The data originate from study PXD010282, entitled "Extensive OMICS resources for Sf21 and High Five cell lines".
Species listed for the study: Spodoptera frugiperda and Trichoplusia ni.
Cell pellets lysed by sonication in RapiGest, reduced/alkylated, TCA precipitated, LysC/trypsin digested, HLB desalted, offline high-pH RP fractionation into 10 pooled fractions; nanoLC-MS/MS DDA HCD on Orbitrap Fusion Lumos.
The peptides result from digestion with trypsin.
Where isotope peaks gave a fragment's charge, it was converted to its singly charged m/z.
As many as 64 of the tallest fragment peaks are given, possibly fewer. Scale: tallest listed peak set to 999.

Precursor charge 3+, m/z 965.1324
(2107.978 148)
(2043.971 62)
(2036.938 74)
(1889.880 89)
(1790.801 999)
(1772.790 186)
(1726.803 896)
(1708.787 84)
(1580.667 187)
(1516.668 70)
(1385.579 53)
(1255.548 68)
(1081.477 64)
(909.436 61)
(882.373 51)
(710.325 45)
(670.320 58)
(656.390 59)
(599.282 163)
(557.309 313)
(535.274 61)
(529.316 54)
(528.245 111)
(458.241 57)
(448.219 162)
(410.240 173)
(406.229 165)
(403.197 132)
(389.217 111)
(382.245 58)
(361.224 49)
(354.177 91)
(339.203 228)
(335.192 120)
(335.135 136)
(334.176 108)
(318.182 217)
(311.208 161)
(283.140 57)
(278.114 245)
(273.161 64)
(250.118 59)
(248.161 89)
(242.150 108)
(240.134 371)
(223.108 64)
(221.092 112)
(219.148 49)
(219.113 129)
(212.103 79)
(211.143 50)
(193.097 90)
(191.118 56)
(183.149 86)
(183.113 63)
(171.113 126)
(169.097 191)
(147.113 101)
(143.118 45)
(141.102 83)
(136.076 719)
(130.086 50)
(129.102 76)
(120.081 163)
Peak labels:
m/z 1790.801: y16
m/z 1726.803: y16-CH4SO
m/z 136.076: imm. Y
m/z 240.134: int. PAA
m/z 557.309: int. PAAVAF
m/z 278.114: int. YN
m/z 339.203: int. PAAV
m/z 318.182: int. VAF
m/z 169.097: int. PA
m/z 1580.667: y14
m/z 1772.790: y16-H2O
m/z 410.240: int. PAAVA
m/z 406.229: y4
m/z 599.282: b6-NH3
m/z 120.081: imm. F
m/z 448.219: b4
m/z 2107.978: y19
m/z 335.135: int. GYN
m/z 219.113: int. AF
m/z 171.113: b2
m/z 335.192: y3
m/z 221.092: int. GY
m/z 528.245: b5-NH3
m/z 389.217: int. AVAF
m/z 334.176: b3
m/z 242.150: int. AAV
m/z 147.113: y1
m/z 354.177: int. NPAA
m/z 193.097: int. GY-CO
m/z 248.161: y2
m/z 1889.880: y17
m/z 183.149: int. PI-CO
m/z 141.102: int. PA-CO
m/z 212.103: int. NP
m/z 129.102: y1-H2O
m/z 2036.938: y18
m/z 1516.668: y14-CH4SO
m/z 1081.477: y10
m/z 2043.971: y19-CH4SO
m/z 909.436: y8
m/z 535.274: y5
m/z 250.118: int. YN-CO
m/z 670.320: b7-NH3
m/z 283.140: int. NPA
m/z 191.118: int. AF-CO
m/z 211.143: int. PI
m/z 130.086: y1-NH3
m/z 143.118: a2
m/z 710.325: int. PISGW[+31.9898]H
Possible identities:
1. IGYNPAAVAFVPISGW[+31.9898]HGDNM[+15.9949]LEASTK: 0.85
2. something else: 0.15
Modified residues: dioxidation on W16 and oxidation on M21 | Molecular formula: C129H193N33O41S | Theoretical neutral mass: 2892.3752 Da | Error: +0.0 ppm | Matched intensity: 88%